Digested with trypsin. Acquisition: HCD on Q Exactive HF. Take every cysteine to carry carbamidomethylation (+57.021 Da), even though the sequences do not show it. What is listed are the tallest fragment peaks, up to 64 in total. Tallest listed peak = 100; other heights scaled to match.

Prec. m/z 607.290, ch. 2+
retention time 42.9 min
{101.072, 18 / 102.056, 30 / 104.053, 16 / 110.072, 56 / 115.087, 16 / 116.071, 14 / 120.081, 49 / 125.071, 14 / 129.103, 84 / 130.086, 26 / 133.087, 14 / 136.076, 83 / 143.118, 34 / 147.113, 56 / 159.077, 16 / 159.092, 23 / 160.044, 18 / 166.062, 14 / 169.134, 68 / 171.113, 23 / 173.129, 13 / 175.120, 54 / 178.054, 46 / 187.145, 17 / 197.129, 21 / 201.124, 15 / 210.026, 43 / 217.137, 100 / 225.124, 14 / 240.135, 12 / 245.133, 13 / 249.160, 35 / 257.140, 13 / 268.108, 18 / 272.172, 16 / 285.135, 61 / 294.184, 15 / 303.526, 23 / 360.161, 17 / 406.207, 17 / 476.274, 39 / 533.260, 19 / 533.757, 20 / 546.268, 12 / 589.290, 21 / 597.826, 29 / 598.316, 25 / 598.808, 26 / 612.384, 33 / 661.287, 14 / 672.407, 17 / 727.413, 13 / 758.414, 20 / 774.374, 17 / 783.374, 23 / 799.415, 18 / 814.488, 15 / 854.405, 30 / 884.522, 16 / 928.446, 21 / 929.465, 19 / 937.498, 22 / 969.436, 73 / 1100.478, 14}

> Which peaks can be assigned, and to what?
y1 147.113 | y7 783.374 | y8 854.405 | y9 969.436 | y10 1100.478 | b2 245.133 | b3 360.161 | y1-H2O 129.103 | y1-NH3 130.086 | a2 217.137 | E immonium 102.056 | M immonium 104.053 | Y immonium 136.076

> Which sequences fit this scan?
IMDAGGYEVMK
Certainty: fairly high, 90%

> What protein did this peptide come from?
3-hexulose-6-phosphate synthase (hxlA, A0ABT6TMD1, Cohnella hashimotonis), residues 62 to 72.

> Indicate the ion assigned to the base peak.
mz=217.137; ion=a2; description=the first 2 residues (IM), charge 1+, minus CO